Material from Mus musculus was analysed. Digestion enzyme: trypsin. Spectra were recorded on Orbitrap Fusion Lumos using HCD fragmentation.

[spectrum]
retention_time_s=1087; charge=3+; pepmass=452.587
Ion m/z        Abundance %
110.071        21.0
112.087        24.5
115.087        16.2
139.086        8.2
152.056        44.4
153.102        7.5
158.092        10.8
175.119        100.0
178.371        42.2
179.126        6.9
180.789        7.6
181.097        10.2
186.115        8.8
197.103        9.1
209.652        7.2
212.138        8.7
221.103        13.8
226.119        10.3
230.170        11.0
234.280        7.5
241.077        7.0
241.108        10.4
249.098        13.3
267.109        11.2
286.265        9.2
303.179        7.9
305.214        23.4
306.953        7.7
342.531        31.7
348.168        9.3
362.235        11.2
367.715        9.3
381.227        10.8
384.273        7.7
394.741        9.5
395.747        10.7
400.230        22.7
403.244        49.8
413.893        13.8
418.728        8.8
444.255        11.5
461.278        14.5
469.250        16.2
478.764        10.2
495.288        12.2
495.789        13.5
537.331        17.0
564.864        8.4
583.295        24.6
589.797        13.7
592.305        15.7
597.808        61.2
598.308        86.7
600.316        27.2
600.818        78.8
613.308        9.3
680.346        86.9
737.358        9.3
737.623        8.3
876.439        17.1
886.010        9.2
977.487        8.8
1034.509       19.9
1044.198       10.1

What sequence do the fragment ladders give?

From precursor m/z 452.587 and charge 3+, the neutral mass comes to 1354.739 Da.

y ladder, read from the C-terminal end, beginning with water plus a proton (19.018):
y1 175.119: +156.101 = R
y2 303.179: +128.060 = Q
y3 400.230: +97.051 = P
y4 469.250: +69.020 = S(-18.01)
y5 583.295: +114.045 = N
y6 680.346: +97.051 = P
Last y -> MH+ (whole peptide): 675.40 = an unassigned stretch

Result: [675.40]PNS(-18.01)PQR, incomplete where a mass is shown.

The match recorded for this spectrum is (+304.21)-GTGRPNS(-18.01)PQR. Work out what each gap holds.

- (+304.21)-GTGR: calculated 675.399, observed 675.40
The peptide's calculated mass is 1354.739 Da.

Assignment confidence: 0.90
Peaks accounted for:
  175.119 y1
  303.179 y2
  400.230 y3
  469.250 y4
  583.295 y5
  680.346 y6
  418.728 y7(2+)
  362.235 b1
  444.255 b6(2+)
  478.764 b7(2+)
  158.092 y1-NH3
  876.439 y8-NH3
  977.487 y9-NH3
  112.087 immonium R-NH3
  305.214 intact tag